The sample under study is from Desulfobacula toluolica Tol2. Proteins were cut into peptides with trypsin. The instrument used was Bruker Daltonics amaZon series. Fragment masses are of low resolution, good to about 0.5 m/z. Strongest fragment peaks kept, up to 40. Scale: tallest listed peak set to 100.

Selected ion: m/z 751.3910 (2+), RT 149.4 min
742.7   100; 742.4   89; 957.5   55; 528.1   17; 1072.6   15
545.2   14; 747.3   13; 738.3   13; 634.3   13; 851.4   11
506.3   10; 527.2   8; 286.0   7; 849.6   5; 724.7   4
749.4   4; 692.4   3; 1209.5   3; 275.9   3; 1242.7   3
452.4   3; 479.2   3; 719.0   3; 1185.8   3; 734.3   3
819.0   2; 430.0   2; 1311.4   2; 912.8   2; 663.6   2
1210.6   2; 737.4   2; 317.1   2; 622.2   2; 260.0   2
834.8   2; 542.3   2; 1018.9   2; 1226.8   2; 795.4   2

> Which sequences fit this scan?
1. QMGLDPILQMVTR [99%]

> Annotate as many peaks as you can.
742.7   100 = prec-H2O++; 742.4   89 = ?; 957.5   55 = y8; 528.1   17 = b5-NH3; 1072.6   15 = y9
545.2   14 = b5; 747.3   13 = y6; 738.3   13 = b7-NH3; 634.3   13 = y5; 851.4   11 = b8-NH3
506.3   10 = y4; 527.2   8 = b5-H2O; 286.0   7 = ?; 849.6   5 = ?; 724.7   4 = ?
749.4   4 = ?; 692.4   3 = ?; 1209.5   3 = b11-NH3; 275.9   3 = y2; 1242.7   3 = y11
452.4   3 = ?; 479.2   3 = y8++; 719.0   3 = ?; 1185.8   3 = y10; 734.3   3 = ?
819.0   2 = ?; 430.0   2 = b4; 1311.4   2 = ?; 912.8   2 = ?; 663.6   2 = ?
1210.6   2 = b11-NH3 iso1; 737.4   2 = b7-H2O; 317.1   2 = ?; 622.2   2 = ?; 260.0   2 = ?
834.8   2 = ?; 542.3   2 = ?; 1018.9   2 = ?; 1226.8   2 = ?; 795.4   2 = ?

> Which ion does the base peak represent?
That's prec-H2O++ at m/z 742.7, in other words the whole peptide after loss of water.

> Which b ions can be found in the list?
b4 and b5.

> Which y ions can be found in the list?
y2, y4, y5, y6, y8, y9, y10 and y11.